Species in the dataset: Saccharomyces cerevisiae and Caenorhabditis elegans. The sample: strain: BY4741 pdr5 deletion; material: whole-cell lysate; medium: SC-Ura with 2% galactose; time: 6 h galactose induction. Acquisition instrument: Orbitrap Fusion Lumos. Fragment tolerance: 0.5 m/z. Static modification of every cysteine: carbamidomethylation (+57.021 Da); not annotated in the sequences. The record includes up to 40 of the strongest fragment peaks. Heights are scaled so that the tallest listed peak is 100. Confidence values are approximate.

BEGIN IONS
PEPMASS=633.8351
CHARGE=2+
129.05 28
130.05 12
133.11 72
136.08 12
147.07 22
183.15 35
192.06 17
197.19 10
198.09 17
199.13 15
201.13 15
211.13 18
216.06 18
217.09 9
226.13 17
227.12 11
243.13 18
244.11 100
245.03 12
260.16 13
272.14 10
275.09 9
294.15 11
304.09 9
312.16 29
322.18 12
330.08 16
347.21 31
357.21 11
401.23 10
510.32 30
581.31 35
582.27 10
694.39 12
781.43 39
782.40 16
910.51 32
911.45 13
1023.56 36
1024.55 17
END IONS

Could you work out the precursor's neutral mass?
1265.656 Da, which is the difference m/z − 1.00728 multiplied by 2.

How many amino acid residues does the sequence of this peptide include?
The peptide is 11 residues long.

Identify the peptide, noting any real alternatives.
KDLESLSM(+15.99)ISK
Probability correct: 99%
Other possibilities: none close

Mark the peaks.
b2 244.11
y7 781.43
y9 1023.56
y5 581.31
y8 910.51
y3 347.21
y1-H2O 129.05
y1 147.07
a2 or y2-H2O 216.06
y9+i 1024.55
b2-H2O 226.13
y7+i 782.40
y8+i 911.45
y6 694.39
b3 357.21
y5+i 582.27

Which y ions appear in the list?
y1, y3, y5, y6, y7, y8 and y9.

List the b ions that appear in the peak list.
b2 and b3.